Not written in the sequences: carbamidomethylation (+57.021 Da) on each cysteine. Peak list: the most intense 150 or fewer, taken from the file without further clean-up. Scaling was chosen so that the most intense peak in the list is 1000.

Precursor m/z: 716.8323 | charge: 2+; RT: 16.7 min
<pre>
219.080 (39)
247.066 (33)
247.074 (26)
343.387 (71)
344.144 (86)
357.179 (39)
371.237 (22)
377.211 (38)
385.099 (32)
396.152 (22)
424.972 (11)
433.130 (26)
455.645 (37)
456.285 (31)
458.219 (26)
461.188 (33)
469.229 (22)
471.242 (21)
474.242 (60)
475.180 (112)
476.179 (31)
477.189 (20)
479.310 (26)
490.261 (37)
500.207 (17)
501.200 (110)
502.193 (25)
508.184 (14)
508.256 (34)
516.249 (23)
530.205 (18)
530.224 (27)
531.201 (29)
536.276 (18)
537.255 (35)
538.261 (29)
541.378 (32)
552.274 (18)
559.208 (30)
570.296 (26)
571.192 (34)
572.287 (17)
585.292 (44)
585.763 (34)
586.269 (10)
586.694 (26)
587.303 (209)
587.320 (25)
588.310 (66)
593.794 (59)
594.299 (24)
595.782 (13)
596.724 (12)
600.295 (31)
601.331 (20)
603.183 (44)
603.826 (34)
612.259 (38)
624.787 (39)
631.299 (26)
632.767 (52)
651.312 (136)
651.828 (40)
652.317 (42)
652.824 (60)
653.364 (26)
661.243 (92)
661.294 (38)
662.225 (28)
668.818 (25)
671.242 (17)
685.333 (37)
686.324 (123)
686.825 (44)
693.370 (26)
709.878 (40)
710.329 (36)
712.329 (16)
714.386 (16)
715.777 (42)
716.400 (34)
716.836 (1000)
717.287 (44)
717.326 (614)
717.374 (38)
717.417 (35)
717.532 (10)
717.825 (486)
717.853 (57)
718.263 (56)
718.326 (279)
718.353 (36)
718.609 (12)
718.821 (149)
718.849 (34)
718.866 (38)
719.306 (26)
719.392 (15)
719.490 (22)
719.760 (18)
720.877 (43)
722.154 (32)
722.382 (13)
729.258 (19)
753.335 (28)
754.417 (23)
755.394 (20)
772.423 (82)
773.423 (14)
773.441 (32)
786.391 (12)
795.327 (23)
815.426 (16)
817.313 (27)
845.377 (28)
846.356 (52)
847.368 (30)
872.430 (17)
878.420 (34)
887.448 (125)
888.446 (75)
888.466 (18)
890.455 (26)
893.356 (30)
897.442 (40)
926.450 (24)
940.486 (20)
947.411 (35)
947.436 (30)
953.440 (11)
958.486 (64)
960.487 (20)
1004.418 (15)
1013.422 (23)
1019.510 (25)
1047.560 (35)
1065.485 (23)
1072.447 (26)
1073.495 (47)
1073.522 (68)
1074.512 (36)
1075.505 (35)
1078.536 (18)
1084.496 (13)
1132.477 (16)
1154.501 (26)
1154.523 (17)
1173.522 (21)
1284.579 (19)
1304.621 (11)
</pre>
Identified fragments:
490.26 → y4+
587.30 → y5+ +P
772.42 → y7+ +GK
887.45 → y8+ +D
958.49 → y9+ +A
1073.52 → y10+ +D
537.26 → y10++
593.79 → y11++ +I
651.31 → y12++ +D
247.07 → b2+ +MD
475.18 → b4+ +ID
661.24 → b6+ +AD
846.36 → b8+ +GK
754.42 → y7-H2O+
755.39 → y7-NH3+
940.49 → y9-H2O+
585.29 → y11-NH3++
1284.58 → y12-NH3+
1154.50 → b11-H2O+
219.08 → a2+
716.84 → p++
344.14 → internal DID
588.31 → y5+ M+1
594.30 → y11++ M+1
773.42 → y7+ M+1
888.45 → y8+ M+1
Ranking:
1. MDIDADGKPQTNK - very high, 99%
Mass error: -11.4 ppm; Explained intensity: 33%; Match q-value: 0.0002; Observed mass: 1431.650 Da; Residues the ladder does not order: G7-K8, Q10-K13

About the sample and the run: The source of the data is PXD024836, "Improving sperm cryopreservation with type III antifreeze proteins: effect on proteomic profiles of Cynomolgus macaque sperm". Sample conditions: organism: Macaca fascicularis; material: sperm. Cleaved with trypsin. Measured on timsTOF Pro.